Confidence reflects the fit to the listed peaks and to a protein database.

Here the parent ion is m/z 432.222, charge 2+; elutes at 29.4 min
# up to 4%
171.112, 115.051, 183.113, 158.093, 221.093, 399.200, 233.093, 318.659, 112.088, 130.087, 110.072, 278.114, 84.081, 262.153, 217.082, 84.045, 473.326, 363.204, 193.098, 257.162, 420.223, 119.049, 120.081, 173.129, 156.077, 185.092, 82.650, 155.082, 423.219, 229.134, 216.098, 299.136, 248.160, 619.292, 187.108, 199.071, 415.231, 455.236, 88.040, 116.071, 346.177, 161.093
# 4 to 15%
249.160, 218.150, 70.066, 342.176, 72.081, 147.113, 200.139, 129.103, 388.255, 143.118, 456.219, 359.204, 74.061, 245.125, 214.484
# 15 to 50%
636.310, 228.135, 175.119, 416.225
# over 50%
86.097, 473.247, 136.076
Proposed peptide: NLNYPSR - highly likely, 90%
Modified residues: none | Formula: C37H58N12O12 | Intensity explained: 56% | Backbone bonds with an ion: 5 of 6 | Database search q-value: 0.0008 | Protein's organism: Bos taurus | Observed mass: 862.429 Da
Annotated peaks: y1 at 175.12, y2 at 262.15, y3 at 359.20, y5 at 636.31, y5++ at 318.66, b2 at 228.14, b3 at 342.18, y1-NH3 at 158.09, y2-NH3 at 245.13, a2 at 200.14, precursor-H2O++ at 423.22, internal-PS at 185.09, internal-NY at 278.11, immonium P at 70.07, immonium L/I at 86.10, immonium R-NH3 at 112.09, immonium Y at 136.08

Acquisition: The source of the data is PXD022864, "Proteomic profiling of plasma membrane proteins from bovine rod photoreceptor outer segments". Species in the dataset: Bos taurus and Mus musculus. Sample conditions: material: retina serial section; section number: 3. Enzyme used for proteolysis: trypsin. Acquired on Q Exactive HF with HCD.